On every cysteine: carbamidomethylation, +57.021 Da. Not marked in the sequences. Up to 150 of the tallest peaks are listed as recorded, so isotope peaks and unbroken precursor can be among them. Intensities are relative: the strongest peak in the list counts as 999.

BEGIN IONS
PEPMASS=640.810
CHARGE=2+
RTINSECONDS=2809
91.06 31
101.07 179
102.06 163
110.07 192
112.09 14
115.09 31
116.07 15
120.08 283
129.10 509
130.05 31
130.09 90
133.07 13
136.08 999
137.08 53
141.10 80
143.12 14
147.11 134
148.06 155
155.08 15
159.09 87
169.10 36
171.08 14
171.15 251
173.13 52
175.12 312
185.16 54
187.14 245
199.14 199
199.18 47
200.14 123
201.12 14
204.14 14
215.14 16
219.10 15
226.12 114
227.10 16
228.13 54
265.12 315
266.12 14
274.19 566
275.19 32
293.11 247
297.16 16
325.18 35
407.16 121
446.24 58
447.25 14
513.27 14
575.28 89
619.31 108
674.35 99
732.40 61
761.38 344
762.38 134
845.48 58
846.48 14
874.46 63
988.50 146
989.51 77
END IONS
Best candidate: YENLSVEGDVR
Match confidence: leaning
Not ruled out: YENISVEGDVR (doubtful)
Leucine and isoleucine cannot be told apart here.
Neutral mass: 1279.605 Da
Fragment assignments (top candidate): immonium E at 102.06, immonium R-17 at 112.09, immonium Y at 136.08, immonium Y isotope at 137.08, int(LS-28) at 173.13, y1 at 175.12, int(NL-28) at 200.14, int(LS) at 201.12, int(NL) at 228.13, a2 at 265.12, a2 isotope at 266.12, y2 at 274.19, y2 isotope at 275.19, b2 at 293.11, b3 at 407.16, y4 at 446.24, y5 at 575.28, y6 at 674.35, y7 at 761.38, y7 isotope at 762.38, y8 at 874.46, y9 at 988.50, y9 isotope at 989.51

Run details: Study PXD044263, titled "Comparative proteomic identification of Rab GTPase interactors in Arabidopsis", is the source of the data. The sample was prepared from Arabidopsis thaliana. Recorded for this sample: strain: Col-0; material: roots; treatment: naphthyl acetic acid; dose: 5 µM; time: 3 days after treatment (17 days growth); medium: 0.3x Murashige and Skoog, 1% sucrose, liquid; extract: anti-GFP co-immunoprecipitation of crosslinked microsomes. Proteolysis: trypsin. These spectra were measured on Q Exactive.